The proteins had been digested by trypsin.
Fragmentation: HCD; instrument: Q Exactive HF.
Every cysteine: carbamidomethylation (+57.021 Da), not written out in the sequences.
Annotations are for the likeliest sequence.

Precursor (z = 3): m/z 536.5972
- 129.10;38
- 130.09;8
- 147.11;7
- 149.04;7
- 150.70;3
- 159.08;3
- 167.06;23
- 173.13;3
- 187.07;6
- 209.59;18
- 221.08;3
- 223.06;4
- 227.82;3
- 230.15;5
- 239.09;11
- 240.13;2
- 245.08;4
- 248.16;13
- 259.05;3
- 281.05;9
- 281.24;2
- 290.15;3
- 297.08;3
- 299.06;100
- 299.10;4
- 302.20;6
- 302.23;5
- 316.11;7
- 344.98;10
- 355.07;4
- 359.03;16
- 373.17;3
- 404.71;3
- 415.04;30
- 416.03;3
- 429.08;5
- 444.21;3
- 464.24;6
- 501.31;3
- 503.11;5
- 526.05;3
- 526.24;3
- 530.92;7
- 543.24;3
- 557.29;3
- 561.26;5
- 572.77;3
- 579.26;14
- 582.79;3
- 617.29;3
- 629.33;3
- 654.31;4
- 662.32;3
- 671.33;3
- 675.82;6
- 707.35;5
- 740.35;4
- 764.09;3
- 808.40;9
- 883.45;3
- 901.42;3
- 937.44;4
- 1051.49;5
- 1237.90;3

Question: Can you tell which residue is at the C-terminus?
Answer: K (lysine).

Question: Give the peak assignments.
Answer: 147.11 -> y1, 248.16 -> y2, 464.24 -> y4, 579.26 -> y5, 707.35 -> y6, 808.40 -> y7, 404.71 -> y7++, 937.44 -> y8, 1051.49 -> y9, 526.24 -> y9++, 582.79 -> y10++, 675.82 -> y12++, 740.35 -> y13++, 373.17 -> b3, 444.21 -> b4, 557.29 -> b5, 671.33 -> b6, 901.42 -> b8, 572.77 -> b10++, 129.10 -> y1-H2O, 130.09 -> y1-NH3, 561.26 -> y5-H2O, 240.13 -> b2-H2O, 654.31 -> b6-NH3, 230.15 -> a2, 530.92 -> parent-NH3+++, 316.11 -> int EDA

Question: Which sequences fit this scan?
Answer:
- KEDALNETKDSETK, 99%

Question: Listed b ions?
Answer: b3, b4, b5, b6, b8 and b10.

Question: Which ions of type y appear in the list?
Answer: y1, y2, y4, y5, y6, y7, y8, y9, y10, y12 and y13.

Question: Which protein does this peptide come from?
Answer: Clusterin (CLU, A0A452R7Y0, Ursus americanus), residues 80 to 93; it is shared, with other genes numbering 1.

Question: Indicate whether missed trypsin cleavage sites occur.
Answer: Missed after K1 and K9; count 2.